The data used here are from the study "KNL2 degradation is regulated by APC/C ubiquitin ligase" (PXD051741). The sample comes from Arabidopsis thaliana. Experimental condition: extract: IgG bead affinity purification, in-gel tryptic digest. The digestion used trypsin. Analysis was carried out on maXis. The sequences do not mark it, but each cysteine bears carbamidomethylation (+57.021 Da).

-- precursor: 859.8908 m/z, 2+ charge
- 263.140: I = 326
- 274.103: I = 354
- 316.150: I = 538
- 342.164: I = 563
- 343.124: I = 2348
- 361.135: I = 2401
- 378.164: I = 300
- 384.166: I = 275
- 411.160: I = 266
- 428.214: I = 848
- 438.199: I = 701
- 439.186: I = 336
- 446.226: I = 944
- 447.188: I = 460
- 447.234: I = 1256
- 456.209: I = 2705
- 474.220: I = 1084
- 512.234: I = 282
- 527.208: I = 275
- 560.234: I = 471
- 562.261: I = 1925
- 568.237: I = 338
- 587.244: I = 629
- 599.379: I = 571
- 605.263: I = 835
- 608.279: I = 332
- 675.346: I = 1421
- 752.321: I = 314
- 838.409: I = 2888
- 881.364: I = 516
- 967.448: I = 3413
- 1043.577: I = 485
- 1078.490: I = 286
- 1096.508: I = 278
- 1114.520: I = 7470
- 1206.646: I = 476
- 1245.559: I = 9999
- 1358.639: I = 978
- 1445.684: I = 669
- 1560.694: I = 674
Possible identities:
1) SADSIMFEYLDGGWK	0.99
Modified residues: none | Elemental formula: C78H111N17O25S | Calculated monoisotopic mass: 1717.7658 Da | Matched intensity: 86% | Bond coverage: 10 of 14 | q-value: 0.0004 | Cleavage: one end was not made by the enzyme | Residues whose order the peaks leave open: S1-A2, G12-K15
Peak assignments: 274.103 b3, 316.150 DSI internal, 343.124 b4-H2O, 361.135 b4, 446.226 a5, 447.188 DSIM internal, 447.234 y4, 456.209 b5-H2O, 474.220 b5, 562.261 y5, 587.244 b6-H2O, 605.263 b6, 675.346 y6, 752.321 b7, 838.409 y7, 881.364 b8, 967.448 y8, 1096.508 y9-H2O, 1114.520 y9, 1245.559 y10, 1358.639 y11, 1445.684 y12, 1560.694 y13